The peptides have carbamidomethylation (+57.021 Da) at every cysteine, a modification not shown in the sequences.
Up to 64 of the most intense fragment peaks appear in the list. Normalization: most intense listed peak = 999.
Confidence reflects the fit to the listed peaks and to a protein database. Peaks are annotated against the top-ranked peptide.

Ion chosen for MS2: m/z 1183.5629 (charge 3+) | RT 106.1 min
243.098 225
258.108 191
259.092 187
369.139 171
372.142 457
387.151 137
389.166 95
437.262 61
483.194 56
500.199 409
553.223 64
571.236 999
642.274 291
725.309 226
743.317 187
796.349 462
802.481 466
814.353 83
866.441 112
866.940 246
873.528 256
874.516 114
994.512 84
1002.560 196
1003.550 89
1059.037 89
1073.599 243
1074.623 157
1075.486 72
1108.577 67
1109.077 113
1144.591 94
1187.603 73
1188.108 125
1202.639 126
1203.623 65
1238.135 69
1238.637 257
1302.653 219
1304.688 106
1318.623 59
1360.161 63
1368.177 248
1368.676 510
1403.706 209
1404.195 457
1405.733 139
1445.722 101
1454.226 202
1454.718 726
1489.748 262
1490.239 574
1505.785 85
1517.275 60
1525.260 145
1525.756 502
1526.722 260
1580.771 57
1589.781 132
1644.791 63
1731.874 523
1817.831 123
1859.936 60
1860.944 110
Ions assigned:
802.481 → y7
873.528 → y8 +A
437.262 → y8^2+
1002.560 → y9 +E
1073.599 → y10 +A
1202.639 → y11 +E
1505.785 → y14 +TTT
1731.874 → y16 +PE
866.441 → y16^2+
1859.936 → y17 +Q
994.512 → y18^2+ +K
1059.037 → y19^2+ +E
1108.577 → y20^2+ +V
1187.603 → y22^2+ +SA
1238.135 → y23^2+ +T
1302.653 → y24^2+ +E
1368.177 → y25^2+ +M
1403.706 → y26^2+ +A
1454.226 → y27^2+ +T
1489.748 → y28^2+ +A
1525.260 → y29^2+ +A
243.098 → b2 +[Acetyl]-AE
372.142 → b3 +E
500.199 → b4 +Q
571.236 → b5 +A
642.274 → b6 +A
743.317 → b7 +T
814.353 → b8 +A
1817.831 → b17
1445.722 → y27-NH3^2+
1580.771 → y30-NH3^2+
1644.791 → y31-H2O^2+
553.223 → b5-H2O
725.309 → b7-H2O
796.349 → b8-H2O
258.108 → internal EQ
259.092 → internal EE
369.139 → internal EEQ-H2O
387.151 → internal EEQ
389.166 → internal ETSA
1109.077 → y20^2+ isotope
1188.108 → y22^2+ isotope
1368.676 → y25^2+ isotope
1490.239 → y28^2+ isotope
1525.756 → y29^2+ isotope
1860.944 → y17 isotope
Hits: {"[Acetyl]-AEEQAATAMETSAVEKQPETTTEAEAPSLTTKR": "very high"}
Molecular formula: C146H242N40O60S | Mass error: -4.7 ppm | Explained intensity: 76% | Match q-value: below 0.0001

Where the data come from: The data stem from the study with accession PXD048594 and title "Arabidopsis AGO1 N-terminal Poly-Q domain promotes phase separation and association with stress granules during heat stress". Derived from Arabidopsis thaliana. GFP-trap magnetic IP from ground seedlings, on-bead trypsin digestion, nanoLC-MS/MS on Q Exactive Plus with EASY-nanoLC 1000; Mascot and Proline spectral counts. Experimental condition: material: seedlings, GFP immunoprecipitate. Protease for the digest: trypsin. Instrument for these spectra: Q Exactive Plus.